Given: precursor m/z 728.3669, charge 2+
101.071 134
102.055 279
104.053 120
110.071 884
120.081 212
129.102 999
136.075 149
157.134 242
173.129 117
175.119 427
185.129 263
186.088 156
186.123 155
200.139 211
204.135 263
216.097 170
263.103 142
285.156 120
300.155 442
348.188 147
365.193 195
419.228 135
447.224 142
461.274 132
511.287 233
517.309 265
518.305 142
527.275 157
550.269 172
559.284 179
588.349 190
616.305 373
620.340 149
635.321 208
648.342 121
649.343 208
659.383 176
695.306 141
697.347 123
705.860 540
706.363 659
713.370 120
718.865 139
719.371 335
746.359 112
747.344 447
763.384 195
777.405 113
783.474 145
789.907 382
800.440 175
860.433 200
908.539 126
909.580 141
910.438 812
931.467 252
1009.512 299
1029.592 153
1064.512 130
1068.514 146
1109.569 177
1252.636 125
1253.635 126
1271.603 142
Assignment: LADFVFQC[+71.0371]TGVGK
P(correct): 0.90
Other contenders: none
Molecular formula: C66H102N16O19S
Monoisotopic mass: 1454.7228 Da
Matched intensity: 34%
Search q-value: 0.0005
Precursor neutral mass: 1454.719 Da
Residues whose order the peaks leave open: L1-A2, T9-V11, G12-K13
Fragment assignments:
129.102,y1-H2O
910.438,y8
300.155,b3
719.371,parent-H2O^2
1009.512,y9
185.129,b2
204.135,y2
157.134,a2
120.081,imm(F)
635.321,y6
763.384,y7
186.123,y2-H2O
447.224,b4
1271.603,y11
419.228,a4
101.071,imm(Q)
461.274,y5
746.359,y7-NH3

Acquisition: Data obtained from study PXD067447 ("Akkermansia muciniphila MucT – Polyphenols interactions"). The sample derives from Akkermansia muciniphila ATCC BAA-835. Sample details: strain: MucT (ATCC BAA-835); material: cells; medium: basal medium; treatment: vehicle control; time: 12 h. The digesting enzyme was trypsin. Tandem mass spectra were obtained on Orbitrap Exploris 480 by means of HCD fragmentation.